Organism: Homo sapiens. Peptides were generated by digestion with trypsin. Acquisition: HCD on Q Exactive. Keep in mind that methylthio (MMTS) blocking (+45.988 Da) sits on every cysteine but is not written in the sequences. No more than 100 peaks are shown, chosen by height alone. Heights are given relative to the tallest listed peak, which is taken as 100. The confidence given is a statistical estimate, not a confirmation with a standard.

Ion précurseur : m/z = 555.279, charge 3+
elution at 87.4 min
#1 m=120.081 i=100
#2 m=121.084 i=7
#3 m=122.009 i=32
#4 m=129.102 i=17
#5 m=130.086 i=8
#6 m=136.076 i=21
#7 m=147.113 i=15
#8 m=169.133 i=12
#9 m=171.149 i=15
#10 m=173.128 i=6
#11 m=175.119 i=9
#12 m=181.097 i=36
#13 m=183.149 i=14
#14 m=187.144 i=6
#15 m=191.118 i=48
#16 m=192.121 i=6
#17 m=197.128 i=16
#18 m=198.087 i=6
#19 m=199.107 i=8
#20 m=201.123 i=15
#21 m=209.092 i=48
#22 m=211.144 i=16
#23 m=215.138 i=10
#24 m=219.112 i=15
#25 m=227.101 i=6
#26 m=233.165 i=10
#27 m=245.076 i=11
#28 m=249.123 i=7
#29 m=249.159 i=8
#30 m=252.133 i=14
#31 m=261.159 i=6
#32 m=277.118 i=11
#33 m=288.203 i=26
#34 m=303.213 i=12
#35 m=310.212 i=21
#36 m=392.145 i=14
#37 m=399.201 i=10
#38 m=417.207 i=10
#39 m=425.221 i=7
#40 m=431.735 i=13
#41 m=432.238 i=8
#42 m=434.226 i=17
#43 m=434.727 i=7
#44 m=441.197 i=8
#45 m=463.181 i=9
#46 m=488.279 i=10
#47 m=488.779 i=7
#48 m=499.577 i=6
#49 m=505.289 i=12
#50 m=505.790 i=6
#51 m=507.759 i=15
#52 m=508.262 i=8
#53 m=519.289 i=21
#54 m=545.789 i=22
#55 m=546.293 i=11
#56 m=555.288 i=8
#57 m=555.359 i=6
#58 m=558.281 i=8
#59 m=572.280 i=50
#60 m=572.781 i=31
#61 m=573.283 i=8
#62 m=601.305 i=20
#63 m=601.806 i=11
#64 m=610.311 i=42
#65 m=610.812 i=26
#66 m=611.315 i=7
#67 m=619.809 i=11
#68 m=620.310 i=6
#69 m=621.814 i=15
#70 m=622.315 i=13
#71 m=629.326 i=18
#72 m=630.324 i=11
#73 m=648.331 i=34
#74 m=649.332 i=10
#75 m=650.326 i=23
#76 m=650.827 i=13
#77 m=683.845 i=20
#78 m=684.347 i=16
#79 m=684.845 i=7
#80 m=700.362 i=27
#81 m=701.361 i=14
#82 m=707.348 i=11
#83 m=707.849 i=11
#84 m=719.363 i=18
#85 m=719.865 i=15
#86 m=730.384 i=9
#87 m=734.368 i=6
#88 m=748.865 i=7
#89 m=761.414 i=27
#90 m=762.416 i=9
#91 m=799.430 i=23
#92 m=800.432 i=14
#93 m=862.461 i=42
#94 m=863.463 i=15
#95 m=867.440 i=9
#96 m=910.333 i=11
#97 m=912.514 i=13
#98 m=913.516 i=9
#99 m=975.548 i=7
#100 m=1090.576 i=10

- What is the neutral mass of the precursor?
  1662.815 Da. Working: subtract the proton mass 1.00728 from the m/z, then multiply by 3.

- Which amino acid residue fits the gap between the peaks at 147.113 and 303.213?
  The residue matching the gap of 156.100 is arginine (R), residue mass 156.101.

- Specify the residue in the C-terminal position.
  Lysine, symbol K.

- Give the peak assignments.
  147.11: y1
303.21: y2
519.29: y4
648.33: y5
761.41: y6
862.46: y7
431.74: y7 2+
975.55: y8
488.28: y8 2+
1090.58: y9
545.79: y9 2+
610.31: y10 2+
683.85: y11 2+
719.36: y12 2+
227.10: b2
129.10: y1-H2O
130.09: y1-NH3
601.31: y10-H2O 2+
209.09: b2-H2O
199.11: a2
392.15: int FED
463.18: int AFED
120.08: imm(F)
121.08: imm(F) isotope
432.24: y7 2+ isotope
488.78: y8 2+ isotope
546.29: y9 2+ isotope
601.81: y10-H2O 2+ isotope
610.81: y10 2+ isotope
611.32: y10 2+ 2nd isotope
649.33: y5 isotope
684.35: y11 2+ isotope
684.85: y11 2+ 2nd isotope
719.87: y12 2+ isotope
762.42: y6 isotope
863.46: y7 isotope

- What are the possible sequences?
  EPAFEDITLESERK
Chance of being right: 99%
Not ruled out: n/a
Looks chimeric with: VPLVAPEDLR, charge 2, m/z 554.82; its peaks: y1 175.12, b2 197.13, y2 288.20, b3 310.21, y5 629.33, y6 700.36, y7 799.43, y8 912.51